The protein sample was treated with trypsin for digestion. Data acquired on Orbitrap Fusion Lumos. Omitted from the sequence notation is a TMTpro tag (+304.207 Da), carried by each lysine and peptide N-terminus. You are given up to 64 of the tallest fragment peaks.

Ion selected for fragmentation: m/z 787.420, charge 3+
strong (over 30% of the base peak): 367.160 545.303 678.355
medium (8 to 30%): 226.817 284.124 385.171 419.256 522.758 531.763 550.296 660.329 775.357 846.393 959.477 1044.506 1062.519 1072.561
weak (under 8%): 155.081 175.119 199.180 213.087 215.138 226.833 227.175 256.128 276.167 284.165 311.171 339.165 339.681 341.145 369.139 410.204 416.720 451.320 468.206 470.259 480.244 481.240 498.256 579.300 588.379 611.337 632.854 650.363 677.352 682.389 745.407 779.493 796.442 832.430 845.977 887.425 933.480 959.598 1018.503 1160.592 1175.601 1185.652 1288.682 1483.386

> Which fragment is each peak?
175.119: y1; 276.167: y2; 545.303: y5; 660.329: y6; 775.357: y7; 846.393: y8; 959.477: y9; 480.244: y9^2; 1072.561: y10; 1185.652: y11; 419.256: b1; 550.296: b2; 678.355: b3; 832.430: b5; 1062.519: b7; 1175.601: b8; 1288.682: b9; 1044.506: b7-H2O; 650.363: a3; 155.081: PG internal; 199.180: LL-CO internal; 213.087: DP internal; 215.138: TL internal; 227.175: LL internal; 284.124: PGE internal; 385.171: PGET internal; 498.256: PGETL internal; 611.337: PGETLL internal

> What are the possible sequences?
NMQPGETLLIIADDPATTR
Probability correct: 99%

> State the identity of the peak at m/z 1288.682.
The m/z 1288.682 peak is b9, meaning the first 9 residues (NMQPGETLL), charge 1+.